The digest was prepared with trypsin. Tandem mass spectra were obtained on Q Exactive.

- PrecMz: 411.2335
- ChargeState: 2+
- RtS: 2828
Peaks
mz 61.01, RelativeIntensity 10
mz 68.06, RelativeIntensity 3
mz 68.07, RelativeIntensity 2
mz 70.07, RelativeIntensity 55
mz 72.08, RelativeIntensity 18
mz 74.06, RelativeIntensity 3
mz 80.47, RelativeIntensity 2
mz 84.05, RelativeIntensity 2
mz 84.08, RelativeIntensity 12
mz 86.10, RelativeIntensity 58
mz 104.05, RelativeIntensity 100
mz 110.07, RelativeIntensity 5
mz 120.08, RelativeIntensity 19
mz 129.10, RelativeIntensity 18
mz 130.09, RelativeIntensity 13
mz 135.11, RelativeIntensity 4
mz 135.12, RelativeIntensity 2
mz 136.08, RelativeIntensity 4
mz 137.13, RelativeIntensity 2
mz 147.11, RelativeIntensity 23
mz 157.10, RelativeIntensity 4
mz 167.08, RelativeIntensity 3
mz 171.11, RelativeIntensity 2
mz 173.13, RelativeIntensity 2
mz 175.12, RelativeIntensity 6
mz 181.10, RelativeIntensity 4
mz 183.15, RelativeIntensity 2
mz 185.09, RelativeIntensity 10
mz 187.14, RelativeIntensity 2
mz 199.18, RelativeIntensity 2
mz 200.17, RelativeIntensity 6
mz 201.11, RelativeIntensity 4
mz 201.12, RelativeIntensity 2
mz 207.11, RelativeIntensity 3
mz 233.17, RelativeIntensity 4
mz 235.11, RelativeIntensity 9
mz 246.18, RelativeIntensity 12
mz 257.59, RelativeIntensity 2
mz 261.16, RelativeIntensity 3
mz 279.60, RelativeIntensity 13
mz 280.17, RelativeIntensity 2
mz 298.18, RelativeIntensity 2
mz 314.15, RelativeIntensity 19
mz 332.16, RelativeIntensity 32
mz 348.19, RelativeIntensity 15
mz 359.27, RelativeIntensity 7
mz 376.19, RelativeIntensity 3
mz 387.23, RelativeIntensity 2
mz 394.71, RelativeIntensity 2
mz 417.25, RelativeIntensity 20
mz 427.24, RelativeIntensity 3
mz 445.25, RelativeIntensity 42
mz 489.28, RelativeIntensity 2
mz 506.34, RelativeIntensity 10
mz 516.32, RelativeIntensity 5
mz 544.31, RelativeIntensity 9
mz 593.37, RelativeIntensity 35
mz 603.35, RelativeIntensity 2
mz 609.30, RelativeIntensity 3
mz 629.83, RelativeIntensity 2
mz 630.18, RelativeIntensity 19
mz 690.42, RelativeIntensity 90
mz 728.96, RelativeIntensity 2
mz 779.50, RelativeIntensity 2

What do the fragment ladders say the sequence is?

The precursor ion at m/z 411.2335 carries charge 2+, so its neutral mass is 820.452 Da.

The y ions, taken from the C-terminus, build up from water plus a proton (19.018):
y1 147.11: +128.09 = K
y2 246.18: +99.07 = V
y3 359.27: +113.09 = L/I
y4 506.34: +147.07 = F
y5 593.37: +87.03 = S
y6 690.42: +97.05 = P
Step from the last y ion to MH+: 131.04 = M

Matched to MPSFLVK, 820.452 Da calc. Telling L from I takes more than these masses.

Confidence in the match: 0.99
Peaks accounted for: [(70.07, "Imm-P"), (72.08, "Imm-V"), (84.08, "Imm-K-NH3"), (86.10, "Imm-L/I"), (104.05, "Imm-M"), (120.08, "Imm-F"), (129.10, "y1-H2O"), (130.09, "y1-NH3"), (147.11, "y1"), (157.10, "int. PS-CO"), (167.08, "int. PS-H2O"), (185.09, "int. PS"), (201.11, "a2"), (207.11, "int. SF-CO"), (233.17, "int. FL-CO"), (235.11, "int. SF"), (246.18, "y2"), (261.16, "int. FL"), (314.15, "int. PSF-H2O"), (332.16, "int. PSF"), (348.19, "int. SFL"), (359.27, "y3"), (445.25, "int. PSFL"), (506.34, "y4"), (544.31, "int. PSFLV"), (593.37, "y5"), (690.42, "y6")]